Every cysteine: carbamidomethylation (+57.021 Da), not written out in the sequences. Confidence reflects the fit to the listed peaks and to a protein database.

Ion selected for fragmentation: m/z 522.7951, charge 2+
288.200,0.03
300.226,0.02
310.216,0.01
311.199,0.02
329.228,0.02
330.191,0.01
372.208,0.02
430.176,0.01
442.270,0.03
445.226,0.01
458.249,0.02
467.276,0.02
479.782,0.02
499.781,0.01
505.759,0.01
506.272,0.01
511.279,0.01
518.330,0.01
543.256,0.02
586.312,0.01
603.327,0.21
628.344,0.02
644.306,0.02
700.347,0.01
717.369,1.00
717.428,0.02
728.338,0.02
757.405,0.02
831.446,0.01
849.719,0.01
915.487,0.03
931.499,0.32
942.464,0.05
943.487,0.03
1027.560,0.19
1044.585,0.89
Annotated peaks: 288.200 [y2], 603.327 [y4], 717.369 [y5], 931.499 [y6], 442.270 [b3], 628.344 [b4], 700.347 [y5-NH3], 310.216 [b2-H2O], 311.199 [b2-NH3], 300.226 [a2], 1044.585 [parent], 543.256 [int(NWEI)], 644.306 [int(K(hib)NWE)]
Putative peptide: LK(hib)NWEIR (prob. 90%)
Modifications: hydroxyisobutyrylation on K2; Precursor error: -0.7 ppm; Bonds covered: 5 of 6; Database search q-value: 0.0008; Precursor neutral mass: 1043.576 Da; Order not shown by the fragments: I6-R7

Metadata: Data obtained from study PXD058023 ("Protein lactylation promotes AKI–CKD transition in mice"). The specimen is from Mus musculus. Experimental condition: material: kidney. Proteins were cut into peptides with trypsin. Acquired on timsTOF Pro. The peak lists were processed by MaxQuant, which moves fragments of known charge to their 1+ m/z.